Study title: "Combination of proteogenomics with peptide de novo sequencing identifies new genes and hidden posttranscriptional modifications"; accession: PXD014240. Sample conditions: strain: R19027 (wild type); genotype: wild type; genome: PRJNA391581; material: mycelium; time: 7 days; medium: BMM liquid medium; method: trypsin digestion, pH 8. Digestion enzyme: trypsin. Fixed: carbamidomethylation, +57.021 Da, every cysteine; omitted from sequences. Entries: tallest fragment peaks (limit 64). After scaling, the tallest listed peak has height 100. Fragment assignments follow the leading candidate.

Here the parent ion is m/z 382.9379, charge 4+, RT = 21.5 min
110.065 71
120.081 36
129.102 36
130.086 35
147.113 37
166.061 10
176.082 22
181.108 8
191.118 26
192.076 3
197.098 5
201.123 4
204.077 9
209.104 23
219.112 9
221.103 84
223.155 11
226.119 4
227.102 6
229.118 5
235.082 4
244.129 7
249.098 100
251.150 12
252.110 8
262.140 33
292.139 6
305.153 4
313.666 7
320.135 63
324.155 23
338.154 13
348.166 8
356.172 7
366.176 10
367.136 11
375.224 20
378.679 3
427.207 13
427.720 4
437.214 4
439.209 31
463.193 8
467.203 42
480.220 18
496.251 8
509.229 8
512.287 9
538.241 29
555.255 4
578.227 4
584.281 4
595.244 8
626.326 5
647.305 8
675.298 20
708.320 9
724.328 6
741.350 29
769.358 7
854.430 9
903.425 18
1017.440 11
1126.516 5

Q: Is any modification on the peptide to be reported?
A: Yes. Modification(s): cyclisation to pyroglutamate on the N-terminus.

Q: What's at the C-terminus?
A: Lysine (K).

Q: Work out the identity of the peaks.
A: 120.081 immonium F | 129.102 y(1)-H2O | 130.086 y(1)-NH3 | 147.113 y(1) | 181.108 int HA-CO | 191.118 int AF-CO | 201.123 int ID-CO | 209.104 int HA | 219.112 int AF | 221.103 a(2) | 223.155 int HI-CO | 229.118 int ID | 244.129 y(2)-H2O | 249.098 b(2) | 251.150 int HI | 252.110 int NH | 262.140 y(2) | 292.139 a(3) | 305.153 y(5)-NH3²⁺ | 313.666 y(5)²⁺ | 320.135 b(3) | 338.154 b(6)²⁺ | 356.172 int HAF | 366.176 int HID | 367.136 int DNH | 375.224 y(3) | 378.679 prec-NH3⁴⁺ | 427.207 int HAFA | 427.720 y(7)²⁺ | 437.214 int AHID | 439.209 a(4) | 467.203 b(4) | 480.220 int HIDN | 496.251 y(8)²⁺ | 509.229 b(9)²⁺ | 512.287 y(4) | 538.241 b(5) | 626.326 y(5) | 647.305 a(6) | 675.298 b(6) | 724.328 y(6)-NH3 | 741.350 y(6) | 854.430 y(7)

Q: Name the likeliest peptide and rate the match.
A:
- (pyro)-QHAFAHIDNHLDK	very strong

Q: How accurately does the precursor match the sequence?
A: The mass error is +0.4 ppm, as the calculated m/z is 382.9377.

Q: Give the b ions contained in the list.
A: b2, b3, b4, b5, b6 and b9.

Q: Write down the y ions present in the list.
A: y1, y2, y3, y4, y5, y6, y7 and y8.